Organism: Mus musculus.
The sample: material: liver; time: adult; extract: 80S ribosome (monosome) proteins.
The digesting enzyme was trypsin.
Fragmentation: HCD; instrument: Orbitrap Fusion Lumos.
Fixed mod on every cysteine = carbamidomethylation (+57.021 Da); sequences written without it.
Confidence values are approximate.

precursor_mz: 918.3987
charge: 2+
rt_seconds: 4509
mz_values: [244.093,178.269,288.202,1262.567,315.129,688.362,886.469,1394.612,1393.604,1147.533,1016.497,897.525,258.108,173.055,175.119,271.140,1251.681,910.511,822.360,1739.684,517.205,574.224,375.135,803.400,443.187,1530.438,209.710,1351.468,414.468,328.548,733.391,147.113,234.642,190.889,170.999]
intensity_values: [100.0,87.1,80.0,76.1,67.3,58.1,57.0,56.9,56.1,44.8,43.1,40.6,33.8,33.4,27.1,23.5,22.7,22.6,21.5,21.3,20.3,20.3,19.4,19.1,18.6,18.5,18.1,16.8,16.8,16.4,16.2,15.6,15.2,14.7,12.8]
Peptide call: [Carbamyl]-EAAQMDMVNDGVEDLR (very likely, 90%)
Modifications: carbamylation on the N-terminus | Calculated monoisotopic mass: 1834.7826 Da | Mass error: +0.2 ppm | Explained intensity: 59% | Source protein: Glutathione S-transferase P 1 (Gstp1, P19157) | Protein positions: 86-101 | Taxon: Mus musculus
Assignments: 173.055 b1, 175.119 y1, 244.093 b2, 271.140 AAQ internal, 288.202 y2, 315.129 b3, 375.135 QMD internal, 443.187 b4, 574.224 b5, 688.362 y6, 1016.497 y9, 1147.533 y10, 1262.567 y11, 1393.604 y12, 1394.612 y12 13C